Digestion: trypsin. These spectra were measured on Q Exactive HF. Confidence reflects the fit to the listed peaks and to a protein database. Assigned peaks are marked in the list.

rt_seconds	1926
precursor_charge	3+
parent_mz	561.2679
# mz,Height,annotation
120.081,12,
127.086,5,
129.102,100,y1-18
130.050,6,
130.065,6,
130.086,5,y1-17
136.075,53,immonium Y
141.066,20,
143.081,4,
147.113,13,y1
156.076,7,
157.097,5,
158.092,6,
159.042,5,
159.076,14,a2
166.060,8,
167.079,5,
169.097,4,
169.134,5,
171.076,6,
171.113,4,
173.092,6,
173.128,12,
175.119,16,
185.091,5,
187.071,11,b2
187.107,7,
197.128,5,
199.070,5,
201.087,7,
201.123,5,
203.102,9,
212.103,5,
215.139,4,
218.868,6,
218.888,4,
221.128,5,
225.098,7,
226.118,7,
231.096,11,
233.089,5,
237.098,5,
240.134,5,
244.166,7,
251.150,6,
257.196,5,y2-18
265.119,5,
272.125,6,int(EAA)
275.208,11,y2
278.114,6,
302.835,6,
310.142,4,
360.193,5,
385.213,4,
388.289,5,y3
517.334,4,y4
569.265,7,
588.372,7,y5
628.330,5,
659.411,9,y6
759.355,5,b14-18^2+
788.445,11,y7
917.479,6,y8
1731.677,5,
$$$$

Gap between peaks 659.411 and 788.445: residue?
The peaks are 129.034 apart, matching glutamate (E) with residue mass 129.043.

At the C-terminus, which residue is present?
Lysine [K].

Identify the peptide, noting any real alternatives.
{"ADTEYNAEEAAEIKK": "99%"}

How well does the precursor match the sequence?
The error is -1.4 ppm, given a calculated m/z of 561.2687.

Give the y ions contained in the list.
y1, y2, y3, y4, y5, y6, y7 and y8.

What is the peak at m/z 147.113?
m/z 147.113: y1, the last residue (K), charge 1+.

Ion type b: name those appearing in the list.
b2.